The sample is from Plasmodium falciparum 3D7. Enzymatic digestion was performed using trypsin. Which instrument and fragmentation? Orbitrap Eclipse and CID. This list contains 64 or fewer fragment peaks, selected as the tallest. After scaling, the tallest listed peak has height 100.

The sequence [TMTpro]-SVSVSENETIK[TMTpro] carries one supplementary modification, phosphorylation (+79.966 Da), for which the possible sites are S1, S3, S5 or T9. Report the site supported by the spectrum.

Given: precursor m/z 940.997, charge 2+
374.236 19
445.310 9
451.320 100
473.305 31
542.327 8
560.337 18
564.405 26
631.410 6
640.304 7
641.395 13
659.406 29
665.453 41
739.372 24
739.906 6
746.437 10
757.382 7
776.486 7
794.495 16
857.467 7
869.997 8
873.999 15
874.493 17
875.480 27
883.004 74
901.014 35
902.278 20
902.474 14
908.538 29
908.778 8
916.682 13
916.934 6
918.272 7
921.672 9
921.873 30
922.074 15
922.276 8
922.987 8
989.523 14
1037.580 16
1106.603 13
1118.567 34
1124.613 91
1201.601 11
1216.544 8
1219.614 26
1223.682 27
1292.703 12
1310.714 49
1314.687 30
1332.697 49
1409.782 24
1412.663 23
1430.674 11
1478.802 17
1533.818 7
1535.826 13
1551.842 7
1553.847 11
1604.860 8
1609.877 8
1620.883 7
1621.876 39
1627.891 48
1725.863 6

A fit to y9 at 1310.714 and y10 at 1409.782 is obtained with S1 and not with S3. Ion evidence (y7 at 1124.613, y8 at 1223.682 and y9 at 1310.714) fits S1, not S5. Ion evidence (y3 at 665.453, y7 at 1124.613 and y9 at 1310.714) fits S1, not T9. Localized to S1: [TMTpro]-S[Phospho]VSVSENETIK[TMTpro].

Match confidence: almost certain
Ion assignments: 451.320 -> y1 | 473.305 -> b2-98 | 560.337 -> b3-98 | 564.405 -> y2 | 640.304 -> b3-18 | 659.406 -> b4-98 | 665.453 -> y3 | 739.372 -> b4-18 | 746.437 -> b5-98 | 757.382 -> b4 | 776.486 -> y4-18 | 794.495 -> y4 | 875.480 -> b6-98 | 908.538 -> y5 | 989.523 -> b7-98 | 1037.580 -> y6 | 1106.603 -> y7-18 | 1118.567 -> b8-98 | 1124.613 -> y7 | 1216.544 -> b8 | 1219.614 -> b9-98 | 1223.682 -> y8 | 1292.703 -> y9-18 | 1310.714 -> y9 | 1332.697 -> b10-98 | 1409.782 -> y10 | 1412.663 -> b10-18 | 1430.674 -> b10